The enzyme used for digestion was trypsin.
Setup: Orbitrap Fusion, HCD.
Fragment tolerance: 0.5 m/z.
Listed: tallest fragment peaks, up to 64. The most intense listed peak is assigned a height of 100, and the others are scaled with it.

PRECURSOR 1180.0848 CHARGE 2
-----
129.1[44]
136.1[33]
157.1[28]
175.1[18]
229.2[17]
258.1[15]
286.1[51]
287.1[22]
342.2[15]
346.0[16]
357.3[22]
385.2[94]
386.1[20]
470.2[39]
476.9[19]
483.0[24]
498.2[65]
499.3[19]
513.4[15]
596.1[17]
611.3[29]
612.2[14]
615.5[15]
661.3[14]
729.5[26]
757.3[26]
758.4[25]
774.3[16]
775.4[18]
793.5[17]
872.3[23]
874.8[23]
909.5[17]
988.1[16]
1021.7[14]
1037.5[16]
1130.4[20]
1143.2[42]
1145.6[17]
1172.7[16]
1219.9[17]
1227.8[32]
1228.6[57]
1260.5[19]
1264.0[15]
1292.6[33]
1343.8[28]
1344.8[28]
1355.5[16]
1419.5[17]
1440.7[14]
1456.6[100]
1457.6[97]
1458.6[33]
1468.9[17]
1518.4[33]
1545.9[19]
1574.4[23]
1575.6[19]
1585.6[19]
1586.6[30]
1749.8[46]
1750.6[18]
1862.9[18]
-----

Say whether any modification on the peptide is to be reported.
Nope.

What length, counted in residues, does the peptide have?
A total of 20 residues.

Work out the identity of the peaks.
[(175.1, "y1"), (757.3, "y6"), (872.3, "y7"), (1260.5, "y10"), (1456.6, "y12"), (1585.6, "y13"), (793.5, "y13^2+"), (874.8, "y14^2+"), (988.1, "y16^2+"), (1037.5, "y17^2+"), (157.1, "b2"), (286.1, "b3"), (385.2, "b4"), (498.2, "b5"), (611.3, "b6"), (774.3, "b7"), (129.1, "a2"), (258.1, "a3"), (470.2, "a5"), (136.1, "imm(Y)"), (386.1, "b4 iso1"), (499.3, "b5 iso1"), (612.2, "b6 iso1"), (1457.6, "y12 iso1")]

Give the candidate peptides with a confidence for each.
* GVEVIIYEPVMKEDSFFNSR	99%